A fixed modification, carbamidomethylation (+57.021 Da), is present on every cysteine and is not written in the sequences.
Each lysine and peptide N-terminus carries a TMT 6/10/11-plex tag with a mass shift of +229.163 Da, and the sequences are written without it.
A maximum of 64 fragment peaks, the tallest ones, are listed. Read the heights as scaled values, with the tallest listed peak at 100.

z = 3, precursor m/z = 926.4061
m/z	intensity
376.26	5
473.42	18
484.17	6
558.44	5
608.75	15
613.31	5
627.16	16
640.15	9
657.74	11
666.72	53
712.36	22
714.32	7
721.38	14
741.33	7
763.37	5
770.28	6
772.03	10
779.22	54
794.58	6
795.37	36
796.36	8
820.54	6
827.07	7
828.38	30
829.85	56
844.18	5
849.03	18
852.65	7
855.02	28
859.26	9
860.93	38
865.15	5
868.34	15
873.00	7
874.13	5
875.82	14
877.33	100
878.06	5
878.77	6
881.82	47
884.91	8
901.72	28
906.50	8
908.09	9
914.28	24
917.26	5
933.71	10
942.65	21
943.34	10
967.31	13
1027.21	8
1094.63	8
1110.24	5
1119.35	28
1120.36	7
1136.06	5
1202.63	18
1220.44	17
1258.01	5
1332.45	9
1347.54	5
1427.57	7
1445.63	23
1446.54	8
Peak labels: 376.26 y(1), 473.42 y(2), 640.15 y(3), 741.33 y(4), 967.31 y(6), 484.17 y(6)²⁺, 1332.45 y(9), 666.72 y(9)²⁺, 779.22 y(11)²⁺, 829.85 y(12)²⁺, 942.65 y(14)²⁺, 1027.21 y(16)²⁺, 1110.24 y(17)²⁺, 1119.35 b(9), 1220.44 b(10), 1445.63 b(12), 772.03 b(13)²⁺, 770.28 y(11)-H2O²⁺, 627.16 b(5)-H3PO4, 795.37 b(7)-H3PO4, 1347.54 b(12)-H3PO4, 1427.57 b(12)-H2O, 714.32 b(12)-H2O²⁺, 796.36 b(7)-H3PO4 13C, 1120.36 b(9) 13C, 1446.54 b(12) 13C
Call: EGAAS(ph)PAPETPQPTS(ph)PETS(ph)PK
Chance of being right: 85%
Other contenders: EGAAS(ph)PAPETPQPT(ph)SPETS(ph)PK (confidence 5%)
Modifications: phosphorylation on S5, phosphorylation on S15 and phosphorylation on S19
Calculated monoisotopic mass: 2776.2053 Da
Precursor error: -3.2 ppm
Explained intensity: 43%
Backbone bonds with an ion: 12 of 20
Species: Homo sapiens
Measured neutral mass: 2776.196 Da

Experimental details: Source species: Homo sapiens. Peptides were produced with trypsin as the protease. The spectra come from Orbitrap Fusion Lumos, and fragmentation was by CID. The fragment scans are low resolution (about ±0.5 m/z).